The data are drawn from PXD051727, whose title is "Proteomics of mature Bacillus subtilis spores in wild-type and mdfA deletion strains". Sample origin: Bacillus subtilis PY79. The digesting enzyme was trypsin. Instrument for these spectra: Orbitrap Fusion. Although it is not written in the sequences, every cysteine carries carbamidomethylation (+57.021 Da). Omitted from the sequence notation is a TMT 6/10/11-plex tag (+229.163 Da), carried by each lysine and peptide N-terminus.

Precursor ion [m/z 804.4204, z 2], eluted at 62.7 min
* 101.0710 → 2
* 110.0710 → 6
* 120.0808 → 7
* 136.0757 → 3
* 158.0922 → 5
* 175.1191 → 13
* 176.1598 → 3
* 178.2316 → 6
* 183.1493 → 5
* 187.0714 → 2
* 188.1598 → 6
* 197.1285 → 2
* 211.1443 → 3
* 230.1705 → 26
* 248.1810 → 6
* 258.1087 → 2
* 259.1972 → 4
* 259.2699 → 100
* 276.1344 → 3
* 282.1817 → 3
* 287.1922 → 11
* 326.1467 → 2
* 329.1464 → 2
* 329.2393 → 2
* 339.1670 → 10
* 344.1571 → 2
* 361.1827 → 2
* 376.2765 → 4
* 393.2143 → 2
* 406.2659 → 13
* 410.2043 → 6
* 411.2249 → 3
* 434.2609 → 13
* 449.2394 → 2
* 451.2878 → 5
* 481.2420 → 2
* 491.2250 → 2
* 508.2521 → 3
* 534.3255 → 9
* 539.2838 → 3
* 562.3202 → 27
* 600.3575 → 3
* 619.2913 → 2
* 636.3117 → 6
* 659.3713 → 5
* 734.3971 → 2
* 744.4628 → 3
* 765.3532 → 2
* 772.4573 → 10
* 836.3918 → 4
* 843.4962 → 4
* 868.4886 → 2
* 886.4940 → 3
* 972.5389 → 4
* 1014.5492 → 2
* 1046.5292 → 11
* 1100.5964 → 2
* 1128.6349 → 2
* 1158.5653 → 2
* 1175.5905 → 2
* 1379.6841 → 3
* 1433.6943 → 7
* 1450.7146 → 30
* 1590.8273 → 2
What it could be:
1. GFQPLAEQFGER, 99%
Modified residues: only the fixed ones | Precursor error: -2.7 ppm | Matched intensity: 46% | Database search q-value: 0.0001 | Measured neutral mass: 1606.826 Da | Residues the ladder does not order: G10-E11
Fragment ions: 562.3202 is b3 | 230.1705 is cleaved tag | 175.1191 is y1 | 434.2609 is b2 | 406.2659 is a2 | 1046.5292 is y9 | 287.1922 is b1 | 772.4573 is b5 | 534.3255 is a3 | 120.0808 is imm F | 636.3117 is y5 | 659.3713 is b4 | 158.0922 is y1-NH3 | 843.4962 is b6 | 259.1972 is a1 | 972.5389 is b7 | 836.3918 is y7 | 282.1817 is internal-PLA | 744.4628 is a5 | 411.2249 is internal-PLAE | 539.2838 is internal-PLAEQ | 508.2521 is y4 | 344.1571 is y3-NH3 | 101.0710 is imm Q | 491.2250 is y4-NH3 | 361.1827 is y3 | 329.1464 is internal-AEQ | 1100.5964 is b8 | 765.3532 is y6 | 619.2913 is y5-NH3